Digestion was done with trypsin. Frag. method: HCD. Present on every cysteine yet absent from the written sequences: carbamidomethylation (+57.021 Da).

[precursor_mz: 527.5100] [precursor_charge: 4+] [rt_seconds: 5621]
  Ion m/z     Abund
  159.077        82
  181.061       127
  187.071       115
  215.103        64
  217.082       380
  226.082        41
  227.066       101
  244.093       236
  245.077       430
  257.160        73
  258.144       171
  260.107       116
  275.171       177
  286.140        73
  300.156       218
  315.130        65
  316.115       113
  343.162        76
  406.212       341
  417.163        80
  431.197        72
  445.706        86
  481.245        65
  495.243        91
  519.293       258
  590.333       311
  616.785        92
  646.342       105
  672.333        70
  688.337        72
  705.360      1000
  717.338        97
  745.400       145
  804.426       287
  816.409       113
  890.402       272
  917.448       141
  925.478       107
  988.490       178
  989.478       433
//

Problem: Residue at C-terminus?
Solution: Lysine (K).

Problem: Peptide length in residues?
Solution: It has 19 residues.

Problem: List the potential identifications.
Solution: DEATVRM[Oxidation]AVQDAVDALMQK
Posterior probability: 0.99
Lower-ranked matches: n/a

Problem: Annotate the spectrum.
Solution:
705.360: y6
989.478: b9
245.077: b2
217.082: a2
406.212: y3
590.333: y5
804.426: y7
890.402: b8
519.293: y4
244.093: int(QD)
300.156: int(DAL)
275.171: y2
258.144: y2-NH3
260.107: int(MQ)
187.071: int(DA)
316.115: b3
925.478: b9-CH4SO
227.066: b2-H2O
616.785: b11^2
495.243: b9^2
445.706: b8^2
159.077: int(DA-CO)
417.163: b4
343.162: int(VQD)
286.140: int(DAV)
257.160: y2-H2O
431.197: int(DALM)
688.337: y6-NH3
672.333: b6
315.130: int(QDA)
215.103: int(VD)

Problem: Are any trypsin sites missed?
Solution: The sequence shows 1: after R6.

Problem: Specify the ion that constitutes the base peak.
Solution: Peak at m/z 705.360, assigned y6: the last 6 residues (DALMQK), charge 1+.

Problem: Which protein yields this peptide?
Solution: Ran GTPase-activating protein 1 (RANGAP1, P46060), residues 482 to 500.

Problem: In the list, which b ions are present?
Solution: b2, b3, b4, b6, b8, b9 and b11.